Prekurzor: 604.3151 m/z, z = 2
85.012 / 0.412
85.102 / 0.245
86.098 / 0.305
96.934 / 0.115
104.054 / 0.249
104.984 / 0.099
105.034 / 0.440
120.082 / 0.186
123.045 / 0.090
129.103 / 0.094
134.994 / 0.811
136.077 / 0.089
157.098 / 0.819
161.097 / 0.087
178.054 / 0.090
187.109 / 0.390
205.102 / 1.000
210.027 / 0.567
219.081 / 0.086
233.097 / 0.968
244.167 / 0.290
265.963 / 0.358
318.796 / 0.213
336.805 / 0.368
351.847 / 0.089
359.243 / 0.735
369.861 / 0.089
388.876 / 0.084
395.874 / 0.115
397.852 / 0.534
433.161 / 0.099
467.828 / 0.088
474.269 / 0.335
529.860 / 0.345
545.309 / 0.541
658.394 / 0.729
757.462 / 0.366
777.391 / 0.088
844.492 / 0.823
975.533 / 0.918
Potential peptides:
1) TMMSVLAN[+0.9840]ALR (99%)
Formula: C50H90N14O16S2
Calculated monoisotopic mass: 1206.6101 Da
Mass error: +4.6 ppm
Intensity explained: 53%
Bonds covered: 7 of 10
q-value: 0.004
Measured neutral mass: 1206.616 Da
Residues whose order the peaks leave open: T1-M2, A9-R11
Annotated peaks:
86.098 → imm. L/I
104.054 → imm. M
187.109 → int. SV
205.102 → a2
219.081 → int. MS
233.097 → b2
359.243 → y3
433.161 → b4-H2O
474.269 → y4
545.309 → y5
658.394 → y6
757.462 → y7
844.492 → y8
975.533 → y9

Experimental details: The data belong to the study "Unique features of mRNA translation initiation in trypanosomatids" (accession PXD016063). The study covers Leishmania tarentolae and Trypanosoma cruzi strain CL Brener. Proteins were cut into peptides with trypsin. The spectra were recorded on Q Exactive.